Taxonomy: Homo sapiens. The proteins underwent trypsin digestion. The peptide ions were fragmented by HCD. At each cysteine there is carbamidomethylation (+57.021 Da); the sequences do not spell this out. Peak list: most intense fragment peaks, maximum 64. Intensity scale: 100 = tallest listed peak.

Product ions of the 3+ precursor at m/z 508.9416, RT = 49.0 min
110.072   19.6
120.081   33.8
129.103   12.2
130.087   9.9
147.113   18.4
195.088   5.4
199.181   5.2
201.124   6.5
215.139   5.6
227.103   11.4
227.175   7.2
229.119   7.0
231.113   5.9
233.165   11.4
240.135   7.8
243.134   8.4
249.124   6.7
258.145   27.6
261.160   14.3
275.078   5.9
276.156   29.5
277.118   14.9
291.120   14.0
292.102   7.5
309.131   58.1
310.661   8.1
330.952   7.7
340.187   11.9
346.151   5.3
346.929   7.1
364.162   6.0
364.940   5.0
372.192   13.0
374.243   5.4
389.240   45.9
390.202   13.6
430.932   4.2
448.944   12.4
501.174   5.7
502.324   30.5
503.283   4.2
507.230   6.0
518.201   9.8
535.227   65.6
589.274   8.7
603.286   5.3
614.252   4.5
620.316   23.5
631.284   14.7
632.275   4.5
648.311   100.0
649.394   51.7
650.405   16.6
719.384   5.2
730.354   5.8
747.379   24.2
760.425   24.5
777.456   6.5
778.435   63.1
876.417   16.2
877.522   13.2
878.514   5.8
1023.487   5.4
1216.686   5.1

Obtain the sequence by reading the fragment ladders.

The neutral mass calculated from the precursor m/z 508.9416 and charge 3+ is 1523.803 Da.

y ladder, starting at 19.018 for water plus a proton, read from the C-terminus:
y1 147.113: +128.095 = K
y2 276.156: +129.043 = E
y3 389.240: +113.084 = L/I
y4 502.324: +113.084 = L/I
y5 649.394: +147.070 = F
y6 778.435: +129.041 = a gap consistent with E
y 1216.686: +438.251 = a stretch that the mass alone does not identify
Last y ion to MH+: 308.12 = a stretch that the mass alone does not identify

b-ion ladder, read starting at the N-terminus, from a single proton (1.007):
b 309.131: +308.124 = a stretch that the mass alone does not identify
b 535.227: +226.096 = possibly E + P
b 648.311: +113.084 = L/I
b 747.379: +99.068 = V
b 876.417: +129.038 = a gap consistent with E
b 1023.487: +147.070 = F

Putting the steps together: [308.124 Da][226.096 Da]LV[129.038 Da]FLLEK. This is not a full sequence. I and L are not distinguished.

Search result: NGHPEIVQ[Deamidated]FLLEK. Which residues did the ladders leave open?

The gap of 308.124 is NGH, calculated 308.123.
The gap of 226.096 is PE, calculated 226.095.
The gap of 129.038 is Q[Deamidated], calculated 129.043.
Whole peptide: calculated 1523.798 Da, measured 1523.803.

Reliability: secure
Fragment annotation:
| m/z | ion |
|---|---|
| 110.072 | H immonium |
| 120.081 | F immonium |
| 129.103 | y1-H2O |
| 130.087 | y1-NH3 |
| 147.113 | y1 |
| 195.088 | int GH |
| 199.181 | int LL-CO |
| 201.124 | int VQ[Deamidated]-CO |
| 215.139 | int EI-CO |
| 227.103 | int PE |
| 227.175 | int LL |
| 229.119 | int VQ[Deamidated] |
| 233.165 | int FL-CO |
| 243.134 | int EI |
| 249.124 | int Q[Deamidated]F-CO |
| 258.145 | y2-H2O |
| 261.160 | int FL |
| 276.156 | y2 |
| 277.118 | int Q[Deamidated]F |
| 291.120 | b3-H2O |
| 292.102 | b3-NH3 |
| 309.131 | b3 |
| 340.187 | int PEI |
| 346.151 | int HPE-H2O |
| 364.162 | int HPE |
| 374.243 | int FLL |
| 389.240 | y3 |
| 390.202 | int Q[Deamidated]FL |
| 502.324 | y4 |
| 503.283 | int Q[Deamidated]FLL |
| 507.230 | a5 |
| 518.201 | b5-NH3 |
| 535.227 | b5 |
| 620.316 | a6 |
| 631.284 | b6-NH3 |
| 648.311 | b6 |
| 649.394 | y5 |
| 719.384 | a7 |
| 730.354 | b7-NH3 |
| 747.379 | b7 |
| 760.425 | y6-H2O |
| 778.435 | y6 |
| 876.417 | b8 |
| 1023.487 | b9 |
| 1216.686 | y10 |